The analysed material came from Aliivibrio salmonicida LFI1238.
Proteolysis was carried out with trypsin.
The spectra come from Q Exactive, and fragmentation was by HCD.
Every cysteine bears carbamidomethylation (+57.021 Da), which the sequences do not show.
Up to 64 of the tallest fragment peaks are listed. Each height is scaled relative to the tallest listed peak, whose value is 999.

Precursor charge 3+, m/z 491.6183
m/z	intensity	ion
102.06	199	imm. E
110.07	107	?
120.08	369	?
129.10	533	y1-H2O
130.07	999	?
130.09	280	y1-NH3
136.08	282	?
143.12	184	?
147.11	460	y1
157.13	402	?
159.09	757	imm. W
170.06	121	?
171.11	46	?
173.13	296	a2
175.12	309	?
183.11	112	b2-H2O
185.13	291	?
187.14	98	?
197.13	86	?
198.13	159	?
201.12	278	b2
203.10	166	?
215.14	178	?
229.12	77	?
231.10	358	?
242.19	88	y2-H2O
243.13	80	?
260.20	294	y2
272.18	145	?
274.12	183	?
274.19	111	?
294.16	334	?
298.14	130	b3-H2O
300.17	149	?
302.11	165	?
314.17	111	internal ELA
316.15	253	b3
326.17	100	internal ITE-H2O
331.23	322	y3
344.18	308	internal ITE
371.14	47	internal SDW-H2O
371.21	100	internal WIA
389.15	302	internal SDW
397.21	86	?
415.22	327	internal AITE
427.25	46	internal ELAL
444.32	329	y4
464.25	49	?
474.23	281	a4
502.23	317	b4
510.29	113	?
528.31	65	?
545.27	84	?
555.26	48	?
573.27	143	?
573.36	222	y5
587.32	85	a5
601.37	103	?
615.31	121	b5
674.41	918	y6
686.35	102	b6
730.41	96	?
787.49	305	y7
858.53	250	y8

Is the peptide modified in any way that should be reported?
No modification to report.

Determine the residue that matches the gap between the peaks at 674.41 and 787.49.
The separation is 113.08, consistent with leucine or isoleucine (L/I) at residue mass 113.08.

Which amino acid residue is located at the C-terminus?
Lysine (K)

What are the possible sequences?
LSDWIAITELALK (confident, 99%)